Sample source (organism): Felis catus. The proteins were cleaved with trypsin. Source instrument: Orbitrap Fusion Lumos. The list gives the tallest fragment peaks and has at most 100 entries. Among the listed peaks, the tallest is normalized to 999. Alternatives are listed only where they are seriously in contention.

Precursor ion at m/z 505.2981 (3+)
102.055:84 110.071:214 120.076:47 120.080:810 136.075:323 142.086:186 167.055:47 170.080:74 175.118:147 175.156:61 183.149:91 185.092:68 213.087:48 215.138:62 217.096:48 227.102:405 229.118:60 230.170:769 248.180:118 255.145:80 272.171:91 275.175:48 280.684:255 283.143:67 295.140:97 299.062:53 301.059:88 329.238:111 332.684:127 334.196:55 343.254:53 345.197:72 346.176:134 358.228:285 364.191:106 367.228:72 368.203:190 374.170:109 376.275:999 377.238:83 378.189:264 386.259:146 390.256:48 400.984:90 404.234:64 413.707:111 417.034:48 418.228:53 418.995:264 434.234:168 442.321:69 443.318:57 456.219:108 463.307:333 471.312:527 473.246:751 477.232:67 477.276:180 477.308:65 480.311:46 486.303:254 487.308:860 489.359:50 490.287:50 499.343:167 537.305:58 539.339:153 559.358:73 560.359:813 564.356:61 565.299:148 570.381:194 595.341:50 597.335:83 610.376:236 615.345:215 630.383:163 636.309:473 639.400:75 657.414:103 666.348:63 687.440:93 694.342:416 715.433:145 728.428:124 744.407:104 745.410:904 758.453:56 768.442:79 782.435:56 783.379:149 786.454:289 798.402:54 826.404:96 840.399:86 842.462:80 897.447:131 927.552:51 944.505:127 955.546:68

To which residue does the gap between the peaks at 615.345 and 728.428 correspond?
With a residue mass of 113.084, leucine or isoleucine (L/I) matches the gap of 113.083.

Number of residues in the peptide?
A total of 11 residues.

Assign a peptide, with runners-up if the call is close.
#1 [TMT6plex]-QLVSELETLPR (very high)

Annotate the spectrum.
102.055	immonium E
175.118	y1+
230.170	intact tag
255.145	y2-NH3+
272.171	y2+
358.228	b1+
443.318	a2+
471.312	b2+
486.303	y4+
570.381	b3+
597.335	y5-H2O+
615.345	y5+
639.400	b4-H2O+
657.414	b4+
728.428	y6+
768.442	b5-H2O+
786.454	b5+
944.505	y8+

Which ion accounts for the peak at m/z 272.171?
The identity of the m/z 272.171 peak is y2+: the last 2 residues (PR), charge 1+.

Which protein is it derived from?
Coiled-coil domain-containing protein 22 (CCDC22, A0ABI7W8B4), residues 476 to 486.

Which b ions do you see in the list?
b1, b2, b3, b4 and b5.

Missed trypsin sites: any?
No site was missed.